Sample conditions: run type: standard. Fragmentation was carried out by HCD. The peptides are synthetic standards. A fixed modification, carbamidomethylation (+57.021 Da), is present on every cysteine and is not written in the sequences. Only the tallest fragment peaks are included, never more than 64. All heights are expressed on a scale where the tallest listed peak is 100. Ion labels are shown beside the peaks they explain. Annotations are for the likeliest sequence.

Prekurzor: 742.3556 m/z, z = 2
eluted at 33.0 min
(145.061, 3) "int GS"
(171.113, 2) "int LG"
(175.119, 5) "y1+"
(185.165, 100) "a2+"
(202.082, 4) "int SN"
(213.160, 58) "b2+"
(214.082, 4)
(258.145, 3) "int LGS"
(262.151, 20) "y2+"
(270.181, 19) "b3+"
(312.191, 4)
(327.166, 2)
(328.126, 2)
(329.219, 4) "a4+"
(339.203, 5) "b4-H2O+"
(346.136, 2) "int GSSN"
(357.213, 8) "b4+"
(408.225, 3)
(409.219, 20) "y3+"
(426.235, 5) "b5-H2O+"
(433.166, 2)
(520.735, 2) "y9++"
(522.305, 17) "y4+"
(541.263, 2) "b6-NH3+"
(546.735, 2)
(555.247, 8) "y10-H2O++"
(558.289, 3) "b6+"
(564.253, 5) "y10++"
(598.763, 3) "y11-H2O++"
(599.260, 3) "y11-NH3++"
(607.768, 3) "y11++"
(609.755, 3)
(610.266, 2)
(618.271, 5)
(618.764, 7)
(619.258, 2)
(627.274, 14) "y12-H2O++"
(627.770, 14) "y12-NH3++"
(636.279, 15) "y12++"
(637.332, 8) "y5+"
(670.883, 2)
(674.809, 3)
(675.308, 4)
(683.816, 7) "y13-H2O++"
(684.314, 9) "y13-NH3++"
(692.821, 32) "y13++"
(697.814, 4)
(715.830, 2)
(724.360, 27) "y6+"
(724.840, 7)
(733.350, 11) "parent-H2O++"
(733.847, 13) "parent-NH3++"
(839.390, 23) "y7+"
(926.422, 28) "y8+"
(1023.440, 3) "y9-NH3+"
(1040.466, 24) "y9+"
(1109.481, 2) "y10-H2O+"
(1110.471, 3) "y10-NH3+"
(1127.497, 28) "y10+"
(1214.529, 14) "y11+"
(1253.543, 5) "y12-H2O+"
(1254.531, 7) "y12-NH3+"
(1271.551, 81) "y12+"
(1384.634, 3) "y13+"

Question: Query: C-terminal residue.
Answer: R = arginine.

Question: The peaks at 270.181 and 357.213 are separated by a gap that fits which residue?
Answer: A difference of 87.032 is observed; it matches serine (S), residue mass 87.032.

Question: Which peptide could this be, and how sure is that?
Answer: VLGSSNSDSDLFSR
Conf.: very strong
Not ruled out: none in contention

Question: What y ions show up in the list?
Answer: y1, y2, y3, y4, y5, y6, y7, y8, y9, y10, y11, y12 and y13.

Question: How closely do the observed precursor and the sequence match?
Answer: Referenced to the computed m/z of 742.3548, the error is +1.1 ppm.

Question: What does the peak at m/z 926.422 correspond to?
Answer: m/z 926.422, ion y8+, the last 8 residues (SDSDLFSR), charge 1+.

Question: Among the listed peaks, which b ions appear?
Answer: b2, b3, b4 and b6.